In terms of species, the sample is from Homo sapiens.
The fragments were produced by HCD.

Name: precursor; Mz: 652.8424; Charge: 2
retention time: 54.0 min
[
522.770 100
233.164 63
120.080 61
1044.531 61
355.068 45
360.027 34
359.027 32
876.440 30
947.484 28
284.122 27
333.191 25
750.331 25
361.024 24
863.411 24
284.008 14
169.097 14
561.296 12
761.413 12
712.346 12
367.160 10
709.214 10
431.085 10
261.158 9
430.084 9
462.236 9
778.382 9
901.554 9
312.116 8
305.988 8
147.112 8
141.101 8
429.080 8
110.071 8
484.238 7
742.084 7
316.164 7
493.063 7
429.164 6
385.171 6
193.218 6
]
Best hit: FLPADTVVEWK (confidence 99%)
Chemical formula: C63H93N13O17; Precursor error: -8.4 ppm; Intensity explained: 60%; Bonds covered: 8 of 10; From protein: Starch-binding domain-containing protein 1 (STBD1, O95210); Protein positions: 312-322; Species: Homo sapiens; Observed mass: 1303.670 Da; Order not fixed by the main ion series: F1-L2, T6-V7
Fragment annotation: 147.112 -> y1 | 333.191 -> y2 | 462.236 -> y3 | 561.296 -> y4 | 761.413 -> y6 | 876.440 -> y7 | 947.484 -> y8 | 1044.531 -> y9 | 522.770 -> y9++ | 261.158 -> b2 | 316.164 -> y2-NH3 | 233.164 -> a2 | 141.101 -> internal PA-CO | 169.097 -> internal PA | 284.122 -> internal PAD | 385.171 -> internal PADT | 484.238 -> internal PADTV | 120.080 -> immonium F